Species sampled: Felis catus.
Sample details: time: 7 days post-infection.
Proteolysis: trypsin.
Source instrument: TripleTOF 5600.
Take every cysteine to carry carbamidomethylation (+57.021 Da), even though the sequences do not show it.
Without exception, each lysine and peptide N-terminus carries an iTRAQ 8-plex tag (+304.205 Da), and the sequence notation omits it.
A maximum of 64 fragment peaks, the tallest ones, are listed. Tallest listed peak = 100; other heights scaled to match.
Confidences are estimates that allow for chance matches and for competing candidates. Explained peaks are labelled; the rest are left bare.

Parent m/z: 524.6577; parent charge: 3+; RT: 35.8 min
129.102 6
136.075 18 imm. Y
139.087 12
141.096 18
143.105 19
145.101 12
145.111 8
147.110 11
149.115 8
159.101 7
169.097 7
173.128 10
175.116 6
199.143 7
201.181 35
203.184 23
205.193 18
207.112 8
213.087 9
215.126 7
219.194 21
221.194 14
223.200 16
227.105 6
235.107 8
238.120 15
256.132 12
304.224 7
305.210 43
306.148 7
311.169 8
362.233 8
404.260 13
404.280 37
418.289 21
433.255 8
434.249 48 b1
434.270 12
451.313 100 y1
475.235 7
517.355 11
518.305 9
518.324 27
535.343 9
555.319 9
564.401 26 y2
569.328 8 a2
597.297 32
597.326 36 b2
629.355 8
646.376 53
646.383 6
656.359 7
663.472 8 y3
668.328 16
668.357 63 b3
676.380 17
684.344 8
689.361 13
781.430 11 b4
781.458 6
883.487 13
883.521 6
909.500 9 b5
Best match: EYALQVLK
Certainty: 99%
Could also be: none
Modified residues: only the fixed ones | Monoisotopic mass: 1570.9544 Da | Backbone bonds with an ion: 7 of 7 | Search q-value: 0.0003 | Observed mass: 1570.951 Da | Residues the ladder does not order: none